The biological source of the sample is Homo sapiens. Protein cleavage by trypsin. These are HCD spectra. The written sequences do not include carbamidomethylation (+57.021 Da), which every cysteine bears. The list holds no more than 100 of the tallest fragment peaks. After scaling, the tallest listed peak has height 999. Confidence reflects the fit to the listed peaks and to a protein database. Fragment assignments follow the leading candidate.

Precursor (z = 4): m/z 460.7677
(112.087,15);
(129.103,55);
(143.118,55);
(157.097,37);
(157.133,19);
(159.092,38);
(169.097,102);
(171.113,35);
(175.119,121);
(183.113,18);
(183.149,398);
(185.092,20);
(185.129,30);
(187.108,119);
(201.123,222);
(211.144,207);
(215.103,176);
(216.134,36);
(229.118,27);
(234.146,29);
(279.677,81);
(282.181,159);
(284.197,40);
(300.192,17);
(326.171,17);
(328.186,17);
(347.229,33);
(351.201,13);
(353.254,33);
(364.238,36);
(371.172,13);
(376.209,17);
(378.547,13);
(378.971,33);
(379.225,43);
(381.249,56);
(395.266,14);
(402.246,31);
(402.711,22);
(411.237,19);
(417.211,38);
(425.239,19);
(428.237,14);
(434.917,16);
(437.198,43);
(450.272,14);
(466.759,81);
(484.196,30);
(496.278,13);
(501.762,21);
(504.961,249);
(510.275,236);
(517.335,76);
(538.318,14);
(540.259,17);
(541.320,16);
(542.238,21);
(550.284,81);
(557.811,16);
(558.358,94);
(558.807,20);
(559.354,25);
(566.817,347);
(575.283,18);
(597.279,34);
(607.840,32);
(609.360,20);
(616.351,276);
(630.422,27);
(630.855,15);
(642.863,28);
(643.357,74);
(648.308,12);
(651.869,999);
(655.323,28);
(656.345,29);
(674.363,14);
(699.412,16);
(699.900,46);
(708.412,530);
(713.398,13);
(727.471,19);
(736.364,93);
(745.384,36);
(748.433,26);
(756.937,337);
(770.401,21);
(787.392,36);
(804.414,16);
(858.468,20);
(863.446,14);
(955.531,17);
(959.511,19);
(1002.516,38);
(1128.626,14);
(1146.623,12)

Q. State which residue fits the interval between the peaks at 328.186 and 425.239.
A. Gap of 97.053 observed, consistent with residue mass 97.053 for proline (P).

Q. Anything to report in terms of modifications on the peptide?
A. No, nothing to report.

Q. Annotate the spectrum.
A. 175.119 -> y1 +R; 279.677 -> y4²⁺ +INR; 804.414 -> y6 +MD; 402.711 -> y6²⁺; 466.759 -> y7²⁺ +K; 510.275 -> y8²⁺ +S; 566.817 -> y9²⁺ +L; 616.351 -> y10²⁺ +V; 411.237 -> y10³⁺; 651.869 -> y11²⁺ +A; 434.917 -> y11³⁺; 708.412 -> y12²⁺ +L; 756.937 -> y13²⁺ +P; 504.961 -> y13³⁺; 378.971 -> y13⁴⁺; 215.103 -> b2 +VD; 328.186 -> b3 +L; 425.239 -> b4 +P; 609.360 -> b6 +LA; 428.237 -> y3-NH3; 541.320 -> y4-NH3; 656.345 -> y5-NH3; 787.392 -> y6-NH3; 1002.516 -> y8-NH3; 501.762 -> y8-NH3²⁺; 557.811 -> y9-H2O²⁺; 607.840 -> y10-NH3²⁺; 642.863 -> y11-H2O²⁺; 643.357 -> y11-NH3²⁺; 699.412 -> y12-H2O²⁺; 699.900 -> y12-NH3²⁺; 187.108 -> a2; 300.192 -> a3; 143.118 -> int(AV-CO); 157.133 -> int(LA-CO); 171.113 -> int(AV); 183.113 -> int(LS-H2O); 183.149 -> int(LP-CO); 185.129 -> int(LA); 201.123 -> int(LS); 211.144 -> int(LP); 216.134 -> int(SK); 229.118 -> int(DL); 282.181 -> int(PLA); 284.197 -> int(LAV); 326.171 -> int(DLP); 381.249 -> int(PLAV); 395.266 -> int(LPLA); 112.087 -> imm. R-NH3; 379.225 -> y13⁴⁺ iso1

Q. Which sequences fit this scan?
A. VDLPLAVLSKMDINRR (very high)